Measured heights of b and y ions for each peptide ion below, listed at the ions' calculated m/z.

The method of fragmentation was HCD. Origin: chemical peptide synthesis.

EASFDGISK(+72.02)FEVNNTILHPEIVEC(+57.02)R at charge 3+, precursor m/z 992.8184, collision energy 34
175.119/100 <y1>
201.087/54 <b2>
288.119/47 <b3>
740.882/28 <y12(2+)>
1086.534/44 <b19(2+)>
1480.758/66 <y12>

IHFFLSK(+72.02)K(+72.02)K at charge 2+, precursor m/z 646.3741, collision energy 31
147.113/18 <y1>
251.150/100 <b2>
273.147/3 <b4(2+)>
347.229/23 <y2>
398.219/33 <b3>
521.303/1 <y7(2+)>
545.287/5 <b4>
547.345/7 <y3>
573.321/5 <b8(2+)>
589.832/47 <y8(2+)>
634.377/17 <y4>
658.371/1 <b5>
747.461/8 <y5>
894.529/40 <y6>
945.519/3 <b7>
1041.598/67 <y7>
1145.635/1 <b8>
1178.657/3 <y8>

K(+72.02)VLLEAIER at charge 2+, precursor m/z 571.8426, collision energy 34
175.119/14 <y1>
300.192/22 <b2>
304.162/3 <y2>
413.276/12 <b3>
417.246/3 <y3>
488.283/14 <y4>
526.360/1 <b4>
617.325/20 <y5>
730.409/35 <y6>
843.493/100 <y7>
942.562/16 <y8>

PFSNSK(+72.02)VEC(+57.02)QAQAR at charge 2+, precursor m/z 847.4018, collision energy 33
175.119/38 <y1>
245.128/41 <b2>
246.156/8 <y2>
332.160/22 <b3>
374.215/19 <y3>
445.252/17 <y4>
446.203/11 <b4>
533.235/11 <b5>
573.310/17 <y5>
733.352/49 <b6>
961.463/100 <b8>

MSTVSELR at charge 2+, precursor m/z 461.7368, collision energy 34
175.119/89 <y1>
219.080/13 <b2>
288.203/45 <y2>
302.177/2 <y5(2+)>
417.246/8 <y3>
504.278/77 <y4>
603.346/39 <y5>
704.394/71 <y6>
791.426/100 <y7>

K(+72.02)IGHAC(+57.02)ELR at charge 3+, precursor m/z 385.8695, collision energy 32
175.119/41 <y1>
254.648/35 <b4(2+)>
288.203/66 <y2>
290.166/8 <b5(2+)>
314.207/8 <b2>
371.229/9 <b3>
417.246/31 <y3>
421.701/100 <y7(2+)>
508.288/18 <b4>
579.325/4 <b5>
648.313/1 <y5>
842.394/7 <y7>

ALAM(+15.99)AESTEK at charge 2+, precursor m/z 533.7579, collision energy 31
147.113/29 <y1>
185.128/100 <b2>
256.166/34 <b3>
403.201/8 <b4>
406.179/9 <y7(2+)>
441.697/21 <y8(2+)>
464.235/28 <y4>
474.238/6 <b5>
498.239/28 <y9(2+)>
593.278/20 <y5>
603.281/3 <b6>
664.315/75 <y6>
791.360/3 <b8>
811.350/32 <y7>
882.387/78 <y8>
995.471/5 <y9>

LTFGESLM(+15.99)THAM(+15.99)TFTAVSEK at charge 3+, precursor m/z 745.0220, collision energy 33
147.113/100 <y1>
215.139/92 <b2>
276.155/43 <y2>
363.187/71 <y3>
462.256/23 <y4>
634.341/18 <y6>
635.304/38 <b6>
748.388/80 <b7>
781.409/20 <y7>
843.397/40 <y15(2+)>
886.405/48 <b16(2+)>
936.429/34 <y17(2+)>
979.455/41 <b18(2+)>
1029.492/33 <y9>

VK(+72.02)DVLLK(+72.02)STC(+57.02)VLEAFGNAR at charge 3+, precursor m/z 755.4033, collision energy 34
175.119/17 <y1>
246.156/9 <y2>
300.192/18 <b2>
360.199/9 <y3>
415.219/35 <b3>
417.220/50 <y4>
470.789/29 <b7(2+)>
514.287/20 <b4>
564.289/58 <y5>
564.829/2 <b9(2+)>
627.371/33 <b5>
635.326/77 <y6>
740.455/50 <b6>
764.369/87 <y7>
877.453/100 <y8>
940.571/23 <b7>
976.521/36 <y9>
1027.603/5 <b8>

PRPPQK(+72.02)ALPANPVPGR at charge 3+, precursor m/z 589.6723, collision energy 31
165.100/1 <y3(2+)>
175.119/40 <y1>
232.140/2 <y2>
254.161/20 <b2>
288.666/1 <b5(2+)>
320.182/4 <y6(2+)>
329.193/32 <y3>
388.724/35 <b6(2+)>
404.227/24 <y8(2+)>
424.243/56 <b7(2+)>
428.262/4 <y4>
460.769/3 <y9(2+)>
480.785/26 <b8(2+)>
525.314/57 <y5>
529.311/10 <b9(2+)>
564.830/1 <b10(2+)>
576.325/5 <b5>
596.346/1 <y11(2+)>
639.357/19 <y6>
710.394/22 <y7>
757.428/6 <y14(2+)>
776.441/6 <b6>
807.447/100 <y8>
847.478/33 <b7>
920.531/5 <y9>
960.562/32 <b8>
991.568/1 <y10>
1128.652/3 <b10>
1242.695/4 <b11>